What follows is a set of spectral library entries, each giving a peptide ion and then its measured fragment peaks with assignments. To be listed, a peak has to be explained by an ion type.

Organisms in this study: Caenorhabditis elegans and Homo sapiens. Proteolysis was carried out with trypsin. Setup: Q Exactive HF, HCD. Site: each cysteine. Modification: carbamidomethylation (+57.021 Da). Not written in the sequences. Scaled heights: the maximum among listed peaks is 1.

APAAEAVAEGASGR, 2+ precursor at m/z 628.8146
169.0965	1.00 <b2>
240.1339	0.83 <b3>
141.1018	0.73 <a2>
647.3103	0.72 <y7>
746.3843	0.57 <y8>
817.4138	0.55 <y9>
946.4517	0.48 <y10>
447.2296	0.41 <y5>
1017.4920	0.36 <y11>
1088.5359	0.35 <y12>
369.1754	0.29 <internal-PAAE>
440.2118	0.29 <b5>
311.1694	0.24 <b4>
412.2159	0.22 <a5>
283.1733	0.21 <a4>
175.1179	0.19 <y1>
576.2747	0.16 <y6>
272.1220	0.15 <internal-AAE>
511.2492	0.15 <b6>
201.0858	0.14 <internal-AE>
222.1216	0.10 <b3-H2O>
102.0545	0.10 <imm(E)>
928.4578	0.08 <y10-H2O>
Probability: 99%

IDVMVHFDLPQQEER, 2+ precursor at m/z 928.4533
1161.5493	1.00 <y9>
328.1857	0.96 <b3>
1298.6057	0.94 <y10>
899.4551	0.91 <y7>
786.3721	0.85 <y6>
1014.4807	0.66 <y8>
459.2255	0.36 <b4>
229.1172	0.30 <b2>
649.8086	0.29 <y10^2>
175.1184	0.26 <y1>
304.1605	0.25 <y2>
695.3554	0.24 <b6>
285.1339	0.22 <internal-HF>
1397.6630	0.19 <y11>
346.1430	0.18 <internal-DVM>
231.1148	0.17 <internal-VM>
237.1348	0.17 <internal-VH>
957.4500	0.16 <b8>
201.1230	0.15 <a2>
445.2096	0.15 <internal-DVMV>
667.3574	0.15 <a6>
400.1583	0.13 <internal-HFD>
842.4236	0.13 <b7>
1070.5371	0.12 <b9>
513.2424	0.12 <internal-HFDL>
257.1401	0.11 <internal-HF-CO>
431.2328	0.11 <a4>
368.1739	0.10 <internal-MVH>
558.2971	0.09 <b5>
203.1212	0.09 <internal-VM-CO>
300.1907	0.08 <a3>
1528.7152	0.08 <y12>
769.3455	0.06 <y6-NH3>
499.2310	0.05 <y8-NH3^2>
1281.5939	0.05 <y10-NH3>
561.2649	0.05 <y4>
530.2965	0.05 <a5>
433.2030	0.05 <y3>
1144.5345	0.05 <y9-NH3>
919.4508	0.05 <precursor-H2O^2>
354.1759	0.04 <internal-PQQ>
764.8653	0.04 <y12^2>
209.1394	0.04 <internal-VH-CO>
Probability: 99%

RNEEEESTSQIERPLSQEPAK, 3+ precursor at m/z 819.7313
315.2015	1.00 <y3>
1071.9962	0.68 <b18^2>
1007.4665	0.19 <b17^2>
218.1492	0.19 <y2>
1156.0507	0.17 <b20^2>
169.0964	0.12 <internal-PA>
794.8600	0.11 <b13^2>
814.0507	0.11 <precursor-NH3^3>
1142.0394	0.11 <y20-H2O^2>
430.2268	0.11 <internal-TSQI>
787.3226	0.10 <b6>
1063.4825	0.10 <b18-NH3^2>
869.4712	0.09 <y8>
426.2326	0.09 <y4-H2O>
874.3455	0.08 <b7>
529.2332	0.08 <b4>
1432.6062	0.07 <b12>
658.2784	0.07 <b5>
1190.4817	0.07 <b10>
297.1914	0.06 <y3-H2O>
400.1905	0.06 <b3>
998.9659	0.06 <b17-NH3^2>
216.0969	0.05 <internal-SQ>
1062.4291	0.04 <b9>
943.4549	0.04 <b16^2>
444.2440	0.04 <y4>
555.2673	0.04 <y5-NH3>
813.7252	0.04 <precursor-H2O^3>
522.7145	0.03 <b9-H2O^2>
957.3813	0.03 <b8-H2O>
899.9188	0.03 <b15^2>
Probability: 99%

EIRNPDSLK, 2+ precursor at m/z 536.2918
86.0962	1.00 <imm(L/I)>
147.1123	0.80 <y1>
129.1018	0.53 <y1-H2O>
130.0860	0.52 <y1-NH3>
84.0805	0.48 <imm(K-NH3)>
725.3566	0.29 <b6>
812.3870	0.24 <b7>
347.2265	0.18 <y3>
173.1278	0.14 <internal-SL-CO>
897.4743	0.11 <a8>
183.1124	0.11 <internal-SL-H2O>
495.2639	0.11 <b4-H2O>
215.1385	0.10 <a2>
925.4718	0.09 <b8>
794.3735	0.09 <b7-H2O>
260.1966	0.09 <y2>
399.2328	0.07 <b3>
84.0441	0.06 <imm(E-H2O)>
201.1214	0.05 <internal-SL>
559.3116	0.05 <y5>
513.2816	0.05 <b4>
Probability: 99%

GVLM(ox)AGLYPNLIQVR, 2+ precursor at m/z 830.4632
839.5093	1.00 <y7>
1002.5706	0.59 <y8>
1172.6748	0.42 <y10>
1243.7091	0.34 <y11>
270.1814	0.25 <b3>
175.1185	0.20 <y1>
261.1271	0.19 <internal-LM(ox)>
129.1022	0.17 <a2>
1115.6573	0.16 <y9>
219.0793	0.14 <internal-M(ox)A>
402.2429	0.14 <y3>
136.0759	0.12 <imm(Y)>
389.1847	0.11 <internal-LM(ox)AG>
276.1008	0.11 <internal-M(ox)AG>
424.2537	0.10 <b5-CH4SO>
325.1858	0.10 <internal-PNL>
417.2159	0.10 <b4>
1326.7513	0.08 <y12-CH4SO>
515.3288	0.08 <y4>
594.3570	0.08 <b7-CH4SO>
274.1863	0.07 <y2>
157.0970	0.07 <b2>
353.2194	0.06 <b4-CH4SO>
242.1499	0.06 <internal-IQ>
212.1021	0.06 <internal-PN>
757.4219	0.06 <b8-CH4SO>
488.2513	0.06 <b5>
438.2691	0.06 <internal-PNLI>
375.1686	0.06 <internal-YPN>
191.0840	0.06 <internal-M(ox)A-CO>
332.1628	0.05 <internal-LM(ox)A>
143.1177	0.05 <internal-GL-CO>
481.2769	0.05 <b6-CH4SO>
228.1342	0.04 <internal-NL>
171.1119	0.04 <internal-GL>
Probability: 99%